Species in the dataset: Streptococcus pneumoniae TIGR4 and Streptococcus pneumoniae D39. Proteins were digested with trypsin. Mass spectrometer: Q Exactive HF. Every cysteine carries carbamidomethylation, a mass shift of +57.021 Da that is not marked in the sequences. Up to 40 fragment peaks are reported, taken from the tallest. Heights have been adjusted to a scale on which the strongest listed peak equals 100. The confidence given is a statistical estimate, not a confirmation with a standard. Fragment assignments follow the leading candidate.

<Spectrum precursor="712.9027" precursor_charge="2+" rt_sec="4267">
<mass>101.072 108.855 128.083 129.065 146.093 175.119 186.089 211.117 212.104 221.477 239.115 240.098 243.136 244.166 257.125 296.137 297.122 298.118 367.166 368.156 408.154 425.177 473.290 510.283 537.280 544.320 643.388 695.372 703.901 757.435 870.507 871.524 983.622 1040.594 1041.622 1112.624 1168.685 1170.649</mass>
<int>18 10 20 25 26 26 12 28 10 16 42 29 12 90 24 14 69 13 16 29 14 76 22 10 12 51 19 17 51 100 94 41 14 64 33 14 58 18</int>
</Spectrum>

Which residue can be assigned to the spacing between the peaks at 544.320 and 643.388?
The gap comes to 99.068. The residue that fits is valine (V), residue mass 99.068.

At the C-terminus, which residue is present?
Arginine, symbol R.

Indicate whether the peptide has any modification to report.
No modification to report.

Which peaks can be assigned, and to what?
{"101.072": "a1+", "129.065": "int GA", "175.119": "y1+", "186.089": "int QG", "239.115": "b2-H2O+", "240.098": "b2-NH3+", "257.125": "b2+", "296.137": "b3-H2O+", "297.122": "b3-NH3+", "367.166": "b4-H2O+", "368.156": "b4-NH3+", "425.177": "b5-NH3+", "473.290": "y4+", "537.280": "b6-H2O+", "544.320": "y5+", "643.388": "y6+", "703.901": "precursor-H2O++", "757.435": "y7+", "870.507": "y8+", "1168.685": "y12+"}

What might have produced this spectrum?
1) QQGAGLINVANALR (0.99)

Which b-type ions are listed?
b2.

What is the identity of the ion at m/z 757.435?
The ion observed at m/z 757.435 is y7+. It represents the last 7 residues (NVANALR), charge 1+.